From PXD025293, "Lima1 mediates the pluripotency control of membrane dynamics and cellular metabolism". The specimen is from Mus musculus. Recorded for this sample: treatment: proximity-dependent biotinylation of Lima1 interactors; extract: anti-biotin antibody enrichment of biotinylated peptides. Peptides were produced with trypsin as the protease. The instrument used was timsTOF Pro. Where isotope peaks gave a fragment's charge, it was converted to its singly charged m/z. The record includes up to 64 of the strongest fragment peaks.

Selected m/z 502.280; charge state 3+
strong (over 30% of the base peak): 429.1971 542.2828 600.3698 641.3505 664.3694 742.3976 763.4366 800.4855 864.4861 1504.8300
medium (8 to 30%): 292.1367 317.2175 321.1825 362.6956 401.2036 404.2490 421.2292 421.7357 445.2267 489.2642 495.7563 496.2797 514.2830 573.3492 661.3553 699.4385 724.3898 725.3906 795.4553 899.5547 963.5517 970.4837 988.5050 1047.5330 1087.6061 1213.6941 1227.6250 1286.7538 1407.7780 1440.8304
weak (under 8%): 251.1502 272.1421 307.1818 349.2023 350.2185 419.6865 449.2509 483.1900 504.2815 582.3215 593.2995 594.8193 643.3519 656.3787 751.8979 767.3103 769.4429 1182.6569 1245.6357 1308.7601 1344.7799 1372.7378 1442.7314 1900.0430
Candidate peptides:
* PGHHLVTVM[+15.9949]LSGIK	0.99
PTMs: oxidation on M9 | Chemical formula: C67H113N19O18S | Explained intensity: 76% | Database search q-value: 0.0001 | Measured neutral mass: 1503.818 Da | Peptide ends: one end was not made by the enzyme | Residues the ladder does not order: G2-H3, I13-K14
Matched peaks: 317.22: y3, 404.25: y4, 664.37: y6, 763.44: y7, 864.49: y8, 963.55: y9, 1213.69: y11, 1407.78: y13, 292.14: b3, 429.20: b4, 542.28: b5, 641.35: b6, 321.18: b6++, 742.40: b7, 988.51: b9, 594.82: b11++, 1245.64: b12, 600.37: y6-CH4SO, 699.44: y7-CH4SO, 800.49: y8-CH4SO, 899.55: y9-CH4SO, 1286.75: y12-CH4SO, 724.39: b7-H2O, 362.70: b7-H2O++, 970.48: b9-H2O, 1227.63: b12-H2O, 401.20: a4, 496.28: prec-H2O+++, 1504.83: prec, 251.15: int(HL), 350.22: int(HLV), 445.23: int(GHHL)